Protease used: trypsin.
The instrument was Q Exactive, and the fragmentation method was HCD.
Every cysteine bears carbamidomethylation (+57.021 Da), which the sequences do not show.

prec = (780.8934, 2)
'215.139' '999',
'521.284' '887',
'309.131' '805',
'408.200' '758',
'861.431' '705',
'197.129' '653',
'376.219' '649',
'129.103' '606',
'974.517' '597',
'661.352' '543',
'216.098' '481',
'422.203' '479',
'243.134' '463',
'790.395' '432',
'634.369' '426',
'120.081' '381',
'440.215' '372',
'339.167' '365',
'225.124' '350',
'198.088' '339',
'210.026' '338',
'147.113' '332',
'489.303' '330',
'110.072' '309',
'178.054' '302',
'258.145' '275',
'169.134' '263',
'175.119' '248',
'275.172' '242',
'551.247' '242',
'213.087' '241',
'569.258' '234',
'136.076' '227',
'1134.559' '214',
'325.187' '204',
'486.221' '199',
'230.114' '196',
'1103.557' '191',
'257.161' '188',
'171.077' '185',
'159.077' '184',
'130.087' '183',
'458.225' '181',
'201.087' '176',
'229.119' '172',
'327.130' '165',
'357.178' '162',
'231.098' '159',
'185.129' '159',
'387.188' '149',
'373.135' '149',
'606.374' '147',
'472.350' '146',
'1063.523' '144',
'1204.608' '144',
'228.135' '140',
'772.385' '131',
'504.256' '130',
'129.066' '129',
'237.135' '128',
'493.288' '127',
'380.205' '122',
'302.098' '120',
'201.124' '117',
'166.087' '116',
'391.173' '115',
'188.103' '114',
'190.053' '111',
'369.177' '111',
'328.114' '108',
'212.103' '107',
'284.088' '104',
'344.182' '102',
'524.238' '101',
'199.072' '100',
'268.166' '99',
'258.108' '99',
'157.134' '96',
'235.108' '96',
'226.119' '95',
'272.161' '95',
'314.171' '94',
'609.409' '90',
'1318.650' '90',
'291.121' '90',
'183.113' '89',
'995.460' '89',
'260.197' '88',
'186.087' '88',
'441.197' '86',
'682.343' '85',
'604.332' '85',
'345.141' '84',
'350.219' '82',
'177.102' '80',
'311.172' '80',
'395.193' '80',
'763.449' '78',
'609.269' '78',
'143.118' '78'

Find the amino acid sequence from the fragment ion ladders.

The 2+ precursor at m/z 780.8934 corresponds to a neutral mass of 1559.772 Da.

y series, read from the C-terminus, beginning at water plus a proton (19.018):
y1 147.113: +128.095 = K
y2 275.172: +128.059 = Q
y3 376.219: +101.047 = T
y4 489.303: +113.084 = L/I
y5 604.332: +115.029 = D
y6 661.352: +57.020 = G
y7 790.395: +129.043 = E
y8 861.431: +71.036 = A
y9 974.517: +113.086 = L/I
y10 1103.557: +129.040 = E
y11 1204.608: +101.051 = T
y12 1318.650: +114.042 = N
Subtract the last y ion from the whole peptide (MH+): 242.13 = possibly E + L/I, or K + N (order not shown)

The b ions, taken from the N-terminus, build up from a proton (1.007):
b2 243.134: +242.127 = possibly E + L/I, or K + N (order not shown)
b3 357.178: +114.044 = N
b4 458.225: +101.047 = T

That gives [gap 242.127]NTELAEGDLTQK; these steps do not settle the rest. Mass does not tell L from I, so L stands for either.

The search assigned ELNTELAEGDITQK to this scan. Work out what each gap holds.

242.127 = EL (calculated 242.127)
Whole peptide: calculated 1559.768 Da, measured 1559.772.

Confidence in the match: very high
Interpreted peaks: 129.103 = y1-H2O+; 130.087 = y1-NH3+; 147.113 = y1+; 215.139 = a2+; 225.124 = b2-H2O+; 243.134 = b2+; 257.161 = y2-H2O+; 258.108 = int AEG; 258.145 = y2-NH3+; 275.172 = y2+; 284.088 = int EGD-H2O; 302.098 = int EGD; 314.171 = int ELA; 327.130 = int NTE-H2O; 339.167 = b3-H2O+; 344.182 = int TEL; 345.141 = int NTE; 357.178 = b3+; 373.135 = int AEGD; 376.219 = y3+; 387.188 = y7-NH3++; 440.215 = b4-H2O+; 441.197 = b4-NH3+; 458.225 = b4+; 489.303 = y4+; 569.258 = b5-H2O+; 604.332 = y5+; 661.352 = y6+; 682.343 = b6-H2O+; 772.385 = precursor-NH3++; 790.395 = y7+; 861.431 = y8+; 974.517 = y9+; 1103.557 = y10+; 1204.608 = y11+; 1318.650 = y12+